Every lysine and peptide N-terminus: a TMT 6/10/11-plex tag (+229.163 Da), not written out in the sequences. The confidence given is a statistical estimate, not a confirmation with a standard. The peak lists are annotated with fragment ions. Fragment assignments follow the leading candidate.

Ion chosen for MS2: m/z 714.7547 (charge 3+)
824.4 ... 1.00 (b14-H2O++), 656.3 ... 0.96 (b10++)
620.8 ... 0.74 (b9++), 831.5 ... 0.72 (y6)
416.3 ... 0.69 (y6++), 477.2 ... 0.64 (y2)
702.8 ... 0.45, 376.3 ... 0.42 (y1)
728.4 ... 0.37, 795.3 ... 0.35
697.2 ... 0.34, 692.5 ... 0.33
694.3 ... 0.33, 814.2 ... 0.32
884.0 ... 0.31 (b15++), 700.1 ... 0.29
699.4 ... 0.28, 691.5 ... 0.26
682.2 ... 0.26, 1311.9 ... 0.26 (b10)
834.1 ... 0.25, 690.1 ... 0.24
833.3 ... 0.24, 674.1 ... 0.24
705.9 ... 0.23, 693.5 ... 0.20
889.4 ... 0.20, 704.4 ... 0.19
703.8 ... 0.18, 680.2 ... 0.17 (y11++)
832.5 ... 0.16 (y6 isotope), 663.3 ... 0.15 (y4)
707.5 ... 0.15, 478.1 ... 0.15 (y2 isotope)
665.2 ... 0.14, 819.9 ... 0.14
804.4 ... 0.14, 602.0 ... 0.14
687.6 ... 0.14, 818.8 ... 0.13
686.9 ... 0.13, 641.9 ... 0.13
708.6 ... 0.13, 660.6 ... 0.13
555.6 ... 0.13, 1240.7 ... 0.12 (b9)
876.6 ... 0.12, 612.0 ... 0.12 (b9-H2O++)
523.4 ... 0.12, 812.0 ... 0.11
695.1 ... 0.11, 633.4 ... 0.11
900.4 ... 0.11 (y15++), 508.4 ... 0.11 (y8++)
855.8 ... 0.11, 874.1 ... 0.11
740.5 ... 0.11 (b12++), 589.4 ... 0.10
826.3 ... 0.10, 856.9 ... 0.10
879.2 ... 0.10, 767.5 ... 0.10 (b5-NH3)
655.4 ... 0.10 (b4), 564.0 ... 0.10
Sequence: IQIAEQSQLAPASVTK 99%
Modifications: only the fixed ones
Chemical formula: C89[13C]8H166N22[15N]2O29
Intensity explained: 46%
Bond coverage: 9 of 15
Measured neutral mass: 2141.242 Da
Order taken from the database: Q2-A4, Q6-Q8, P11-A12, S13-V14

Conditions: Protease for the digest: trypsin. The measurements used Orbitrap Fusion Lumos as the mass spectrometer and CID for fragmentation. Expect fragment mass errors of up to 0.5 m/z.